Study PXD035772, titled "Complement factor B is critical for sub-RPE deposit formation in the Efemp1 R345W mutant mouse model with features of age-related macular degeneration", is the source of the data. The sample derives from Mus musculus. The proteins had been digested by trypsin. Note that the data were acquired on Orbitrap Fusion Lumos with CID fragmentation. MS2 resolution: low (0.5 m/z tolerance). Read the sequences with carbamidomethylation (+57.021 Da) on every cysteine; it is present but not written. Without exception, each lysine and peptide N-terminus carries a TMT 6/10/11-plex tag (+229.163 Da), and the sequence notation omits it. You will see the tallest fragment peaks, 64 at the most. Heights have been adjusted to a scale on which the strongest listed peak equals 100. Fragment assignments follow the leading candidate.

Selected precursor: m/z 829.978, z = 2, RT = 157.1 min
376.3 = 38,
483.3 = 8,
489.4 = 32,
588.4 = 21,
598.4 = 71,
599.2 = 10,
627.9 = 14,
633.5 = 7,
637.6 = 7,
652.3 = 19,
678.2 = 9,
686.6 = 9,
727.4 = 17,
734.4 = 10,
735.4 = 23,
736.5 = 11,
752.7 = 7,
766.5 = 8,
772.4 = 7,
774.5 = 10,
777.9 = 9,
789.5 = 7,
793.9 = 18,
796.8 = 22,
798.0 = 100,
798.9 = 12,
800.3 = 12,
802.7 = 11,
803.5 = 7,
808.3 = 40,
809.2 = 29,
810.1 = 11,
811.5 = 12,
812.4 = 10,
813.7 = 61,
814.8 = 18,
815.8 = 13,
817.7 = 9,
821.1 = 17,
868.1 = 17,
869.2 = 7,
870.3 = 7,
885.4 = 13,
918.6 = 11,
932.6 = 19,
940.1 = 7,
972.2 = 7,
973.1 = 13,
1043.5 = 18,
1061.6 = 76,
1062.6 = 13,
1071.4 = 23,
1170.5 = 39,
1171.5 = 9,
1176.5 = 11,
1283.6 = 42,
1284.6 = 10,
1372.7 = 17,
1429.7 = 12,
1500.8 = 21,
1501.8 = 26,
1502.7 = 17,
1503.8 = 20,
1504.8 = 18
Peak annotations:
- y(1), 376.3
- y(2), 489.4
- y(3), 588.4
- y(4), 774.5
- y(6), 932.6
- y(7), 1061.6
- y(8), 1176.5
- y(10), 1372.7
- b(3), 483.3
- b(4), 598.4
- b(5), 727.4
- b(7), 885.4
- b(8), 1071.4
- b(9), 1170.5
- b(10), 1283.6
- a(8) or y(7)-H2O, 1043.5
- parent-H2O++, 821.1
- b(4) 13C, 599.2
- y(7) 13C, 1062.6
- b(9) 13C, 1171.5
- b(10) 13C, 1284.6
Candidate sequences:
1. GPVDETGWVIK, probability 0.99
Mods: only the fixed ones | Formula: C71[13C]8H125N15[15N]2O21 | Matched intensity: 42% | Bonds covered: 8 of 10 | From protein: Cone cGMP-specific 3',5'-cyclic phosphodiesterase subunit alpha' (Pde6c, Q91ZQ1) | Location: 375-385 | Protein's organism: Mus musculus | Measured neutral mass: 1657.941 Da